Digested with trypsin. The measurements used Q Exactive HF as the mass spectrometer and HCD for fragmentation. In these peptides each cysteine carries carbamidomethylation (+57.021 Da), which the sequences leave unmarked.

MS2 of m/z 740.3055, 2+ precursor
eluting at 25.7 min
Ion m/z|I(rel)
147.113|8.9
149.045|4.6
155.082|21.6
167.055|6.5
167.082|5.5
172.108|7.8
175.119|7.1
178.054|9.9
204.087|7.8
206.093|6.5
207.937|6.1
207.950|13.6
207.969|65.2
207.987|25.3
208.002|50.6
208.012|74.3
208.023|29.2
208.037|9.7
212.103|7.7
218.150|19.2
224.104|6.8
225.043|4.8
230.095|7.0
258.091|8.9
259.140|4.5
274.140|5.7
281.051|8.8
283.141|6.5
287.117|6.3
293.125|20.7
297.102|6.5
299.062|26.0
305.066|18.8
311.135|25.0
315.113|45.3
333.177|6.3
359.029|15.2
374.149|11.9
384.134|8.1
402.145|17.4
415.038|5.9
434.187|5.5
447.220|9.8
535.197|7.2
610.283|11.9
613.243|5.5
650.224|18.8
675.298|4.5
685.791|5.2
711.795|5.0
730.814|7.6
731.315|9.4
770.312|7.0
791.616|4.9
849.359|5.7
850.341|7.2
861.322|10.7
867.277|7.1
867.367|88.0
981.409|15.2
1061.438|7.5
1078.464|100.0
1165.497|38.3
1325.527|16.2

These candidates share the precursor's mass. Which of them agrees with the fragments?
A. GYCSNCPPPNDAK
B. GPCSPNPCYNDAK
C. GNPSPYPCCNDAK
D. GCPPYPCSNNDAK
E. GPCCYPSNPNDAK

B, i.e. GPCSPNPCYNDAK.

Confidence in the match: 99%
Ions assigned:
ion	m/z
y1	147.113
b2	155.082
int(PN)	212.103
y2	218.150
int(PC-CO)	230.095
int(PC)	258.091
a3	287.117
b3-H2O	297.102
b3	315.113
y3	333.177
a4	374.149
b4-H2O	384.134
b4	402.145
y7 2+	434.187
y4	447.220
int(NPCY)	535.197
y5	610.283
b6	613.243
int(PCYND)	650.224
y12 2+	711.795
y6	770.312
y7-H2O	849.359
y7-NH3	850.341
y7	867.367
y8	981.409
y9-NH3	1061.438
y9	1078.464
y10	1165.497
y11	1325.527